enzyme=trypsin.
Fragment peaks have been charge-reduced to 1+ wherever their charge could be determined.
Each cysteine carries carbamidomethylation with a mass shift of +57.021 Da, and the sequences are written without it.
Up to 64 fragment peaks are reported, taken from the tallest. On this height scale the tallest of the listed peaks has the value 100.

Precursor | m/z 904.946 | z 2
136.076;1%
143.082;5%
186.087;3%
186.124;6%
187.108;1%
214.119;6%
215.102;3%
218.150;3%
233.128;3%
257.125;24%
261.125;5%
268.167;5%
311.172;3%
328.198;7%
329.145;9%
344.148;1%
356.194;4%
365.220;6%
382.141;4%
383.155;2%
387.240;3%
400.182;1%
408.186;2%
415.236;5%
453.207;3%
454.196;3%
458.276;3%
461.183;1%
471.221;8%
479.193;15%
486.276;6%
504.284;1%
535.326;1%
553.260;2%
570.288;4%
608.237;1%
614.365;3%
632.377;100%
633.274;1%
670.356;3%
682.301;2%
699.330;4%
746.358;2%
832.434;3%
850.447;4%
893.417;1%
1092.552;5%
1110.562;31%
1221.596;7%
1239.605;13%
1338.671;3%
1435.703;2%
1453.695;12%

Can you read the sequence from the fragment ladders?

Precursor m/z 904.946 at 2+ works out to 1807.877 Da neutral mass.

y series read C-terminus first; origin at water plus a proton (19.018):
y2 218.150: +199.132 = possibly A + K (order not shown)
y3 365.220: +147.070 = F
y5 535.326: +170.106 = possibly A + V, or G + L/I (order not shown)
y6 632.377: +97.051 = P
y 850.447: +218.070 = possibly A + M(+15.99), or M + S (order not shown)
y 1110.562: +260.115 = possibly L/I + M(+15.99), or P + Y (order not shown)
y 1239.605: +129.043 = E
y 1338.671: +99.066 = V
y 1453.695: +115.024 = D
What is left from the last y ion to MH+: 355.19 = residues left unassigned

From a start of one proton (1.007), the b ions read from the N-terminal end:
b2 143.082: +142.075 = a gap consistent with A + A
b3 257.125: +114.043 = N
b4 356.194: +99.069 = V
b5 471.221: +115.027 = D
b6 570.288: +99.067 = V
b7 699.330: +129.042 = E

These steps get as far as {142.075}NVDVE{260.115}{218.070}P{170.106}F{199.132}, leaving the gaps open.

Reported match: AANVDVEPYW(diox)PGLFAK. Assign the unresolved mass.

142.075: AA, 142.074 by calculation
260.115: PY, 260.116 by calculation
218.070: W(diox), 218.069 by calculation
170.106: GL, 170.106 by calculation
199.132: AK, 199.132 by calculation
Total: 1807.878 Da calculated, 1807.877 Da from the precursor.

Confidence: 0.90
Assigned peaks:
mz,ion
218.150,y2
365.220,y3
535.326,y5
632.377,y6
850.447,y7
1110.562,y9
1239.605,y10
1338.671,y11
1453.695,y12
143.082,b2
257.125,b3
356.194,b4
471.221,b5
570.288,b6
699.330,b7
1221.596,y10-H2O
1435.703,y12-H2O
453.207,b5-H2O
454.196,b5-NH3
553.260,b6-NH3
682.301,b7-NH3
328.198,a4
186.087,internal AN
186.124,internal NV-CO
187.108,internal VD-CO
214.119,internal NV
215.102,internal VD
233.128,internal PY-CO
261.125,internal PY
268.167,internal PGL
329.145,internal NVD
344.148,internal DVE
382.141,internal YW(diox)
400.182,internal ANVD
415.236,internal PGLF
479.193,internal PYW(diox)
608.237,internal EPYW(diox)
136.076,Imm-Y